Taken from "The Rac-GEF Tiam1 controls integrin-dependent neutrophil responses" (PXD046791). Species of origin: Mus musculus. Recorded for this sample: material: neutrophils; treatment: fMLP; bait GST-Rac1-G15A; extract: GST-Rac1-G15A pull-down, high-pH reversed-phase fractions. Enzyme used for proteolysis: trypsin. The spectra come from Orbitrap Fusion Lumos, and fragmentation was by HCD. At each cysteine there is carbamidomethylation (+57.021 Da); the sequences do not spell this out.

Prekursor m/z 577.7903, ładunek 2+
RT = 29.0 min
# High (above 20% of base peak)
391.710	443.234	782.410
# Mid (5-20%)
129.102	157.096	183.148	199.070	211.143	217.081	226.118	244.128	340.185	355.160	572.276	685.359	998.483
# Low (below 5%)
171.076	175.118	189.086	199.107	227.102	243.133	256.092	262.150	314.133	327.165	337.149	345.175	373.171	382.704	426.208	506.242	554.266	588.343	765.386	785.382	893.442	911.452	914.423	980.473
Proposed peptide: GVSEPLEPNGR
Match probability: 0.99
Modifications: none
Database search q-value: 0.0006
Protein match: Myeloperoxidase (Mpo, P11247)
Protein positions: 620-630
Species: Mus musculus
Measured neutral mass: 1153.566 Da
Cleavage: one end was not made by the enzyme
Order not shown by the fragments: G1-V2, P8-G10
Marked peaks:
m/z 175.118: y1
m/z 443.234: y4
m/z 572.276: y5
m/z 685.359: y6
m/z 782.410: y7
m/z 391.710: y7^2
m/z 911.452: y8
m/z 998.483: y9
m/z 157.096: b2
m/z 244.128: b3
m/z 373.171: b4
m/z 426.208: y4-NH3
m/z 554.266: y5-H2O
m/z 765.386: y7-NH3
m/z 382.704: y7-H2O^2
m/z 893.442: y8-H2O
m/z 226.118: b3-H2O
m/z 355.160: b4-H2O
m/z 129.102: a2
m/z 345.175: a4
m/z 183.148: internal PL-CO
m/z 189.086: internal SE-CO
m/z 199.070: internal SE-H2O
m/z 199.107: internal EP-CO
m/z 211.143: internal PL
m/z 217.081: internal SE
m/z 227.102: internal EP
m/z 243.133: internal LE
m/z 314.133: internal SEP
m/z 340.185: internal EPL